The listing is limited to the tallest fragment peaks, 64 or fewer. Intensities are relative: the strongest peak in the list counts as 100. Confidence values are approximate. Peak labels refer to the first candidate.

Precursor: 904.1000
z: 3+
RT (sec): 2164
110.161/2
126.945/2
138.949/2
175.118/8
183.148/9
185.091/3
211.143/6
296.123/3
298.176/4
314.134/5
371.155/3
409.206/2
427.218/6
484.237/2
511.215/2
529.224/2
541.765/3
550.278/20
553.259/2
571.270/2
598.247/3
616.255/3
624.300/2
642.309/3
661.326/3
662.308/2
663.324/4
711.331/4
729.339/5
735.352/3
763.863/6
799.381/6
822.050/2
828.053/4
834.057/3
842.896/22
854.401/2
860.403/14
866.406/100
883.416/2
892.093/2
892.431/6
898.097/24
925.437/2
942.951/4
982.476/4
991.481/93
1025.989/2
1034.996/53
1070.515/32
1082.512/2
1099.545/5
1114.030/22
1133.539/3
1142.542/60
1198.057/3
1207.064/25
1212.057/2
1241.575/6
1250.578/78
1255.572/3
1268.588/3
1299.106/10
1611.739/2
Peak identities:
* 175.118 = y1
* 662.308 = y6
* 1099.545 = y10
* 550.278 = y10++
* 663.324 = y12++
* 735.352 = y14++
* 763.863 = y15++
* 799.381 = y16++
* 842.896 = y17++
* 892.431 = y18++
* 942.951 = y19++
* 991.481 = y20++
* 1034.996 = y21++
* 1070.515 = y22++
* 1114.030 = y23++
* 1142.542 = y24++
* 1207.064 = y25++
* 1250.578 = y26++
* 834.057 = y26+++
* 1299.106 = y27++
* 866.406 = y27+++
* 211.143 = b2
* 298.176 = b3
* 427.218 = b4
* 484.237 = b5
* 571.270 = b6
* 642.309 = b7
* 729.339 = b8
* 1611.739 = b18
* 1268.588 = b27++
* 1082.512 = y10-NH3
* 541.765 = y10-NH3++
* 982.476 = y20-H2O++
* 1025.989 = y21-H2O++
* 1133.539 = y24-H2O++
* 1198.057 = y25-H2O++
* 1241.575 = y26-H2O++
* 409.206 = b4-H2O
* 553.259 = b6-H2O
* 624.300 = b7-H2O
* 711.331 = b8-H2O
* 183.148 = a2
* 898.097 = precursor-H2O+++
* 185.091 = int(PS)
* 296.123 = int(PSE-H2O)
* 314.134 = int(PSE)
* 371.155 = int(PSEG)
* 529.224 = int(PSEGSA)
ID: LPSEGSASPTVSAGGSPEPPSRPSSTDR
Confidence: 99%
Modified residues: none; Calculated monoisotopic mass: 2709.2842 Da; Share of listed intensity explained: 93%; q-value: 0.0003; Measured neutral mass: 2709.278 Da; Stretches of unproven order: G15-S16, P17-E18, P19-R22, P23-D27

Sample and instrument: Species listed for the study: Yarrowia lipolytica and Rhodotorula toruloides. Experimental condition: strain: IFO0880; material: cells; method: label-free data-dependent acquisition, Orbitrap Fusion Lumos. The digesting enzyme was trypsin. The data were collected using HCD fragmentation.